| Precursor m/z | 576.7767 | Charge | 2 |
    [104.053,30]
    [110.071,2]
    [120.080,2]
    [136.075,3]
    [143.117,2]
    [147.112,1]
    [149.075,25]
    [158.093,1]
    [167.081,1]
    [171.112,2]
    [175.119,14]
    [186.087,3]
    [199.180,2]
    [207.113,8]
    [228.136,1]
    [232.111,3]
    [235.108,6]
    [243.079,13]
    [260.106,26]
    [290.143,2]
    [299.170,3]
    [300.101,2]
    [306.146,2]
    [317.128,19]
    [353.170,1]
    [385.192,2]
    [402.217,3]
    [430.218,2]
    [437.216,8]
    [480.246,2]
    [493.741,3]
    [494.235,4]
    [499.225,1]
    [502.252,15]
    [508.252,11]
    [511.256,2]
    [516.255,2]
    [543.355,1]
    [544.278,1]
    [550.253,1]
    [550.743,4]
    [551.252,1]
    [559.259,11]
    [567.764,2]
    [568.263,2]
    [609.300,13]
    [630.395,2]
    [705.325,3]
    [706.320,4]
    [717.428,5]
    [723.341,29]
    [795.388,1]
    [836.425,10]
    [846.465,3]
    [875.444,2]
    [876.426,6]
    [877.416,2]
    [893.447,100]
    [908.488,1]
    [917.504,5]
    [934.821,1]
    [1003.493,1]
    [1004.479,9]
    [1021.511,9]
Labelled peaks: 175.119 = y1, 290.143 = y2, 437.216 = y3, 508.252 = y4, 609.300 = y5, 723.341 = y6, 836.425 = y7, 893.447 = y8, 1021.511 = y9, 511.256 = y9(2+), 260.106 = b2, 317.128 = b3, 158.093 = y1-17, 705.325 = y6-18, 706.320 = y6-17, 353.170 = y6-18(2+), 875.444 = y8-18, 876.426 = y8-17, 1003.493 = y9-18, 1004.479 = y9-17, 502.252 = y9-18(2+), 243.079 = b2-17, 300.101 = b3-17, 232.111 = a2, 568.263 = prec-17(2+), 143.117 = internal GL-28, 171.112 = internal GL, 186.087 = internal QG, 228.136 = internal LN, 299.170 = internal QGL, 104.053 = immonium M, 120.080 = immonium F
Match: MQGLNTAFDR 99%
Mods: none
Monoisotopic mass: 1151.5393 Da
Intensity explained: 76%
Backbone bonds with an ion: 9 of 9
Residues the ladder does not order: none

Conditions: Sample conditions: run type: standard. Fragmentation type: HCD. The peptides are synthetic standards.